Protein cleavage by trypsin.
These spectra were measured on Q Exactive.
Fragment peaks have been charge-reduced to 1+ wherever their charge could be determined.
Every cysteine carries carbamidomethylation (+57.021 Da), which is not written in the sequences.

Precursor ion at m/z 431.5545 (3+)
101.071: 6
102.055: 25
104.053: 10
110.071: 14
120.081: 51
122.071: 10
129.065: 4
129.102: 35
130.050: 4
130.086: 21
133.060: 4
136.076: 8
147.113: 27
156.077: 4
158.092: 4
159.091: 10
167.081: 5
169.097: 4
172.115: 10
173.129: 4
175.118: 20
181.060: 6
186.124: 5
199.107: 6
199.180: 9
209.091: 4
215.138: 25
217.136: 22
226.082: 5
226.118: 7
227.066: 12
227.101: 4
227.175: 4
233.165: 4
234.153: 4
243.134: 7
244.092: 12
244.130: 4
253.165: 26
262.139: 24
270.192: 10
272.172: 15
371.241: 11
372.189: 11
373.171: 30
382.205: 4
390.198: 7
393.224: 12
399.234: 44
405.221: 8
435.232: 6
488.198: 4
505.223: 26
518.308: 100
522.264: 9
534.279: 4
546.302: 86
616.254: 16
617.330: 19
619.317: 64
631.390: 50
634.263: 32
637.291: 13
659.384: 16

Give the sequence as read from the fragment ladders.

At charge 3+, a precursor m/z of 431.5545 gives a neutral mass of 1291.642 Da.

The y ladder begins at 19.018 (water plus a proton) and is read from the C-terminus:
y1 147.113: +128.095 = K
y2 262.139: +115.026 = D
y3 390.198: +128.059 = Q
y4 505.223: +115.025 = D
y5 634.263: +129.040 = E
Remaining mass between the last y ion and MH+: 658.39 = residues left unassigned

b ladder (N-terminus first), start = proton (1.007):
b2 270.192: +269.185 = tentatively L/I + R, order unknown
b3 399.234: +129.042 = E
b4 546.302: +147.068 = F
b5 659.384: +113.082 = L/I

Together the steps give (269.185 Da)EFLEDQDK, with each open stretch written as its mass. L is written for L/I.

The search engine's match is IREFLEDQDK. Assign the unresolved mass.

The gap of 269.185 is IR, calculated 269.185.
Whole peptide: calculated 1291.641 Da, measured 1291.642.

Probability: 0.99
Explained peaks: y1+ +K (147.113), y2+ +D (262.139), y3+ +Q (390.198), y4+ +D (505.223), y5+ +E (634.263), b2+ +IR (270.192), b3+ +E (399.234), b4+ +F (546.302), b5+ +L (659.384), y1-H2O+ (129.102), y1-NH3+ (130.086), y2-H2O+ (244.130), y3-H2O+ (372.189), y3-NH3+ (373.171), y4-NH3+ (488.198), y5-H2O+ (616.254), b2-NH3+ (253.165), b3-NH3+ (382.205), a3+ (371.241), a4+ (518.308), a5+ (631.390), int LE-CO (215.138), int LE (243.134), int DQ (244.092), imm. Q (101.071), imm. E (102.055), imm. F (120.081)